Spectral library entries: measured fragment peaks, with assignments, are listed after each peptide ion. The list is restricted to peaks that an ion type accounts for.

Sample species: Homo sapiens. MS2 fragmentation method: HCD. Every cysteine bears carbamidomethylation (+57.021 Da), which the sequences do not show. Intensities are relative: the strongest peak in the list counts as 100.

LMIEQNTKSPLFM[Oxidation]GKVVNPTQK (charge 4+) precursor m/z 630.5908
1) 120.0798 16.4 [immonium F]
2) 129.1012 39.2 [y1-H2O]
3) 130.0853 8.6 [y1-NH3]
4) 147.1113 11.0 [y1]
5) 180.1000 4.9 [y3-NH3++]
6) 181.0952 4.1 [internal PT-H2O]
7) 186.1219 12.7 [internal GK]
8) 199.1056 6.6 [internal PT]
9) 215.1370 14.7 [internal IE-CO]
10) 217.1349 100.0 [a2]
11) 243.1066 4.9 [internal QN]
12) 243.1318 12.3 [internal IE]
13) 245.1294 34.6 [b2]
14) 258.1419 7.7 [y2-NH3]
15) 275.1690 7.5 [y2]
16) 371.1902 3.9 [internal IEQ]
17) 473.2663 14.0 [y4]
18) 587.3116 9.6 [y5]
19) 632.8365 4.0 [y11++]
20) 678.3609 4.7 [y18+++]
21) 686.3774 11.0 [y6]
22) 715.3771 5.9 [b19+++]
23) 721.3768 8.9 [y19+++]
24) 737.8990 8.4 [y13++]
25) 749.4210 4.1 [y14-CH4SO++]
26) 759.0677 19.8 [y20+++]
27) 781.4185 15.4 [y14++]
28) 785.4474 11.1 [y7]
29) 802.7553 8.6 [y21+++]
30) 845.4537 5.2 [y15++]
31) 953.0096 5.1 [y17++]
32) 970.5618 7.9 [y9]
33) 1008.5257 4.4 [y18-NH3++]
P(correct): 0.99

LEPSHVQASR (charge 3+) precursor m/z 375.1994
1) 110.0716 80.2 [immonium H]
2) 158.0925 17.3 [y1-NH3]
3) 175.1192 79.5 [y1]
4) 209.1397 14.6 [internal HV-CO]
5) 215.1390 91.8 [a2]
6) 225.0979 27.9 [internal SH]
7) 237.1346 8.1 [internal HV]
8) 243.1345 27.2 [b2]
9) 245.1235 5.0 [y2-NH3]
10) 304.1412 18.5 [internal PSH-H2O]
11) 322.1512 16.2 [internal PSH]
12) 333.1884 20.8 [y3]
13) 340.1854 85.5 [b3]
14) 349.1906 78.5 [y6++]
15) 383.7025 6.0 [y7-H2O++]
16) 392.7061 45.6 [y7++]
17) 421.2219 5.4 [internal PSHV]
18) 432.2290 6.2 [y8-H2O++]
19) 441.2343 51.7 [y8++]
20) 443.2326 11.1 [y4-H2O]
21) 461.2457 76.8 [y4]
22) 466.2394 7.5 [b9-H2O++]
23) 496.7508 20.2 [y9-H2O++]
24) 560.3147 100.0 [y5]
25) 697.3736 26.6 [y6]
26) 784.4008 35.8 [y7]
P(correct): 0.99

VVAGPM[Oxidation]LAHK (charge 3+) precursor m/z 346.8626
1) 110.0712 28.7 [immonium H]
2) 127.0861 8.4 [internal GP-CO]
3) 129.0656 11.0 [internal AG]
4) 129.1020 28.5 [y1-H2O]
5) 130.0859 20.7 [y1-NH3]
6) 143.1175 13.8 [internal VA-CO]
7) 147.1124 35.8 [y1]
8) 155.0809 5.9 [internal GP]
9) 171.1126 13.3 [internal VA]
10) 171.1486 100.0 [a2]
11) 199.1435 21.6 [b2]
12) 209.1027 8.6 [internal AH]
13) 228.1329 4.6 [internal VAG]
14) 245.0939 7.9 [internal PM[Oxidation]]
15) 266.1598 17.2 [y2-H2O]
16) 284.1709 23.7 [y2]
17) 322.1844 6.1 [internal LAH]
18) 324.6938 29.8 [y6-CH4SO++]
19) 327.2021 4.5 [b4]
20) 353.2048 31.4 [y7-CH4SO++]
21) 355.2075 17.9 [y3]
22) 356.6929 82.6 [y6++]
23) 385.2036 78.6 [y7++]
24) 388.7230 20.3 [y8-CH4SO++]
25) 420.7216 57.1 [y8++]
26) 450.2797 6.0 [y4-H2O]
27) 468.2910 30.9 [y4]
28) 551.3293 16.6 [y5-CH4SO]
29) 566.2714 8.0 [internal PM[Oxidation]LAH]
30) 615.3274 20.0 [y5]
31) 705.4022 18.4 [y7-CH4SO]
32) 712.3765 20.9 [y6]
33) 769.3993 26.6 [y7]
34) 776.4357 6.0 [y8-CH4SO]
35) 840.4347 11.0 [y8]
P(correct): 0.99

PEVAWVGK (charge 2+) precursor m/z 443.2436
1) 129.1019 40.7 [y1-H2O]
2) 130.0860 17.9 [y1-NH3]
3) 147.1124 23.4 [y1]
4) 159.0911 33.6 [immonium W]
5) 171.1118 6.0 [internal VA]
6) 186.1229 17.0 [y2-H2O]
7) 187.1071 8.8 [y2-NH3]
8) 199.1071 88.6 [a2]
9) 201.1227 18.4 [internal EV-CO]
10) 204.1336 74.3 [y2]
11) 227.1017 100.0 [b2]
12) 229.1173 8.6 [internal EV]
13) 258.1226 22.9 [internal AW]
14) 300.1540 14.3 [internal EVA]
15) 303.2014 56.2 [y3]
16) 326.1698 34.4 [b3]
17) 357.1908 40.0 [internal VAW]
18) 397.2049 18.0 [b4]
19) 414.2086 5.5 [internal AWVG]
20) 456.2609 9.0 [internal VAWV]
21) 486.2317 17.4 [internal EVAW]
22) 489.2802 29.0 [y4]
23) 555.2912 17.8 [a5]
24) 560.3167 44.2 [y5]
25) 583.2839 17.2 [b5]
26) 659.3851 87.9 [y6]
27) 770.4159 9.7 [y7-H2O]
28) 788.4269 61.0 [y7]
P(correct): 0.99